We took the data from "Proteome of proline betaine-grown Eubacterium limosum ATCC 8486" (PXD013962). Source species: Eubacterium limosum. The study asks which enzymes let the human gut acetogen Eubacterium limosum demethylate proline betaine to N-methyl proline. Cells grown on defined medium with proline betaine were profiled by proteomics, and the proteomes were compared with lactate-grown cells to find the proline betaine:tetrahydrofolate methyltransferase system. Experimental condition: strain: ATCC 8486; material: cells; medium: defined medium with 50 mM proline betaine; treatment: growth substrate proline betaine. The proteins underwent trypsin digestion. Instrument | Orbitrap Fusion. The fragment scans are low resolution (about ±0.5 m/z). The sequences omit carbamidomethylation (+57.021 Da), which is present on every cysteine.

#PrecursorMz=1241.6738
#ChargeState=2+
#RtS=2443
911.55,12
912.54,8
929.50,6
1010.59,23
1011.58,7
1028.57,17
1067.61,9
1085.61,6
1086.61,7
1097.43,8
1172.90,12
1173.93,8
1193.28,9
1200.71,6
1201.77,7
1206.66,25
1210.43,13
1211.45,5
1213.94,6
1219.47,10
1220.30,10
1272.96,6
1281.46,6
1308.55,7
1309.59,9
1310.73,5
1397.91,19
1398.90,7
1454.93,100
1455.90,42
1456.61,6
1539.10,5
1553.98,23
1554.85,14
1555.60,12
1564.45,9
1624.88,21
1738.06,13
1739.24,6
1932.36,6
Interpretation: TEDNVSVLAVGPLTNIALALQTDK (high)
Modifications: none | Formula: C108H184N28O38 | Monoisotopic mass: 2481.3326 Da | Error: +0.2 ppm | Observed mass: 2481.333 Da | Order not fixed by the main ion series: T1-V7, P12-T14, N15-K24
Fragment assignments:
m/z 1086.61: y10
m/z 1397.91: y13
m/z 1454.93: y14
m/z 1553.98: y15
m/z 1624.88: y16
m/z 1738.06: y17
m/z 929.50: b9
m/z 1028.57: b10
m/z 1085.61: b11
m/z 911.55: b9-H2O
m/z 1010.59: b10-H2O
m/z 1067.61: b11-H2O
m/z 1398.90: y13 isotope
m/z 1455.90: y14 isotope
m/z 1554.85: y15 isotope
m/z 1739.24: y17 isotope